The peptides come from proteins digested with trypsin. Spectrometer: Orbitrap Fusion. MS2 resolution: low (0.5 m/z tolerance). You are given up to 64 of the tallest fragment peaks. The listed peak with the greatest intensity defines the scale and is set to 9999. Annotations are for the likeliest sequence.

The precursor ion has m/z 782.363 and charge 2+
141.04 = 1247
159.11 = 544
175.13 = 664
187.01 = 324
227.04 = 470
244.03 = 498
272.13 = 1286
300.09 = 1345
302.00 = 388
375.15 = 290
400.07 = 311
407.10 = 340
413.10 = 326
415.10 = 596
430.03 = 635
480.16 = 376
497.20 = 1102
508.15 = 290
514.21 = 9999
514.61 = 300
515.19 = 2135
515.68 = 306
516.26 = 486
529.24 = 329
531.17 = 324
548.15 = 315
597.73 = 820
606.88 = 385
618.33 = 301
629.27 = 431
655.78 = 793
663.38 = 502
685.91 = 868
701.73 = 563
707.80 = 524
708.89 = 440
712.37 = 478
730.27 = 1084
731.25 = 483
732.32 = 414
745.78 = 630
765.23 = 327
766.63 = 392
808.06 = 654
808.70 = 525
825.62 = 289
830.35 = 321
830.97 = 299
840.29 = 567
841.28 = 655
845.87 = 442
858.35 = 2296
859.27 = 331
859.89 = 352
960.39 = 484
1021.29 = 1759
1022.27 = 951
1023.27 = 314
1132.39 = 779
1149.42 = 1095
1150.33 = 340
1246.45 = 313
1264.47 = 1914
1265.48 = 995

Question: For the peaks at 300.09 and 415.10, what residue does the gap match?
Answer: The gap amounts to 115.01; the matching residue is aspartate (D) at residue mass 115.03.

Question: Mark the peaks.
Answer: 175.13 y1+ +R | 514.21 y4+ +PNQ | 629.27 y5+ +D | 730.27 y6+ +T | 858.35 y7+ +Q | 1021.29 y8+ +Y | 1149.42 y9+ +Q | 1264.47 y10+ +D | 300.09 b2+ +LW | 415.10 b3+ +D | 400.07 y3-NH3+ | 497.20 y4-NH3+ | 712.37 y6-H2O+ | 840.29 y7-H2O+ | 841.28 y7-NH3+ | 1132.39 y9-NH3+ | 1246.45 y10-H2O+ | 272.13 a2+ | 159.11 imm. W | 731.25 y6+ isotope | 859.27 y7+ isotope | 1022.27 y8+ isotope | 1150.33 y9+ isotope | 1265.48 y10+ isotope

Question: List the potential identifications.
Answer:
* LWDQYQTDPNQR (99%)

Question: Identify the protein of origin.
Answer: Phosphoribosylaminoimidazole-succinocarboxamide synthase (purC, Q10VV0), residues 201 to 212.

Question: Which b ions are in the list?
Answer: b2 and b3.

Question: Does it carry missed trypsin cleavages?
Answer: No missed sites.

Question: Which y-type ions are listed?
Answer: y1, y4, y5, y6, y7, y8, y9 and y10.